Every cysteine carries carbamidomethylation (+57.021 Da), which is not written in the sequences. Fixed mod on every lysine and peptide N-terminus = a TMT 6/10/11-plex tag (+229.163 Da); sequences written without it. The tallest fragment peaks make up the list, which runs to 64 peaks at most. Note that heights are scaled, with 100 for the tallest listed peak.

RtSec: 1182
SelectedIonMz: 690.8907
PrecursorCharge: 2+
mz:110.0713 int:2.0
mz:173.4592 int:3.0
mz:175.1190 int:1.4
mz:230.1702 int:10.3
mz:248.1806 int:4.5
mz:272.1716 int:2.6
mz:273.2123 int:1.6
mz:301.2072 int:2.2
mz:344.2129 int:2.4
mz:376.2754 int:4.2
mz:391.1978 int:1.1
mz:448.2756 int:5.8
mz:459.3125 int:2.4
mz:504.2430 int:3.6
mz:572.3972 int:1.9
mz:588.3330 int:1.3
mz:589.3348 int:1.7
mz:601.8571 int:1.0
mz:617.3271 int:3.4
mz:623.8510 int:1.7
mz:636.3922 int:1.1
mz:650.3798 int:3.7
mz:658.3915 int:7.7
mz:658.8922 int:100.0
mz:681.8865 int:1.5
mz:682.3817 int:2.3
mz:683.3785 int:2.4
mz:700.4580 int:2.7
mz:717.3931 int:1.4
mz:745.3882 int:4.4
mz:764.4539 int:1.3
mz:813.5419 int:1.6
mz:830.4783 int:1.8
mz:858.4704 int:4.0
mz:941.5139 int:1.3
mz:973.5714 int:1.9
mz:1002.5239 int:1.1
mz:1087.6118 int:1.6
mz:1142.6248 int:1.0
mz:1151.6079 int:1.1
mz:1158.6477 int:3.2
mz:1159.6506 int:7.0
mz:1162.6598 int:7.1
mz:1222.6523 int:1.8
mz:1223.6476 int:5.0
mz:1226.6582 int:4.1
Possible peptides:
1. NCIQLM(+15.99)K - highly likely
PTMs: oxidation on M6; Precursor mass error: -0.2 ppm; Matched intensity: 67%; Backbone bonds with an ion: 6 of 6; Protein match: Tripeptidyl-peptidase 2 (TPP2, P29144); Position in protein: 1217-1223
Labelled peaks: 230.1702 -> cleaved tag, 344.2129 -> b1+, 376.2754 -> y1+, 459.3125 -> y2-CH4SO+, 504.2430 -> b2+, 572.3972 -> y3-CH4SO+, 589.3348 -> a3+, 617.3271 -> b3+, 636.3922 -> y3+, 658.8922 -> p-CH4SO++, 681.8865 -> p-H2O++, 682.3817 -> p-NH3++, 700.4580 -> y4-CH4SO+, 717.3931 -> a4+, 745.3882 -> b4+, 764.4539 -> y4+, 813.5419 -> y5-CH4SO+, 830.4783 -> a5+, 858.4704 -> b5+, 973.5714 -> y6-CH4SO+

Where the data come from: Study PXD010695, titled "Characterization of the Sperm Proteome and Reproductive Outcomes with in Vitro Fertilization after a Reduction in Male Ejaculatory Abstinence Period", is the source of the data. Sampled organism(s): Homo sapiens. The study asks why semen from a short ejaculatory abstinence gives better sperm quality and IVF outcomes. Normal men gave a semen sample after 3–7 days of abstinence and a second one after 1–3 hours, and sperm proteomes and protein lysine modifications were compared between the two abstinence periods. Experimental condition: material: sperm from semen; clinical group: normal. enzyme=trypsin. Setup: Orbitrap Fusion, HCD.